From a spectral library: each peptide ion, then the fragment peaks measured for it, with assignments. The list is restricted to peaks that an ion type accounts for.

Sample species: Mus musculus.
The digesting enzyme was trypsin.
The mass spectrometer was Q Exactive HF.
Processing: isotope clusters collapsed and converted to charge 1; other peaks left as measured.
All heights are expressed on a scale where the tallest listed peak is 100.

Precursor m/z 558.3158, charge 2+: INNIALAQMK
147.113 13 y1+
157.134 3 int IA-CO
185.129 11 int IA
200.103 5 int AQ
200.139 13 a2+
211.107 12 b2-NH3+
228.134 51 b2+
229.093 11 int NN
278.153 12 y2+
299.169 3 int NIA
342.177 45 b3+
384.224 6 int ALAQ
388.202 6 y3-H2O+
406.212 4 y3+
477.248 23 y4+
590.332 26 y5+
661.371 100 y6+
774.452 23 y7+
888.496 39 y8+
985.513 4 y9-NH3+
1002.541 11 y9+
Conf.: 0.99

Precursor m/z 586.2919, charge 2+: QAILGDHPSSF
166.086 13 y1+
172.108 28 a2+
182.092 34 b2-H2O+
183.076 9 b2-NH3+
200.103 44 b2+
235.108 8 y2-H2O+
253.116 13 y2+
295.176 15 b3-H2O+
296.160 16 b3-NH3+
310.114 21 int GDH
313.187 33 b3+
359.188 9 b7-H2O++
423.200 23 int LGDH
437.202 69 y4+
574.262 8 y5+
580.308 31 b6-H2O+
717.368 25 b7-H2O+
728.302 8 y7-H2O+
746.310 100 y7+
859.393 94 y8+
901.450 7 b9-H2O+
972.476 51 y9+
Conf.: 0.99

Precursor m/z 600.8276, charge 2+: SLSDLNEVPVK
147.113 12 y1+
169.134 6 int VP-CO
173.129 100 a2+
197.129 6 int VP
201.124 31 b2+
203.066 4 int SD
228.134 3 int LN
229.119 2 int DL
244.093 4 int NE
246.181 4 y2+
270.145 6 b3-H2O+
288.155 2 b3+
343.161 5 int DLN
343.234 76 y3+
357.177 2 int LNE
385.171 4 b4-H2O+
403.183 3 b4+
442.303 9 y4+
571.345 3 y5+
685.389 22 y6+
798.471 19 y7+
913.499 15 y8+
1000.532 87 y9+
Conf.: 0.99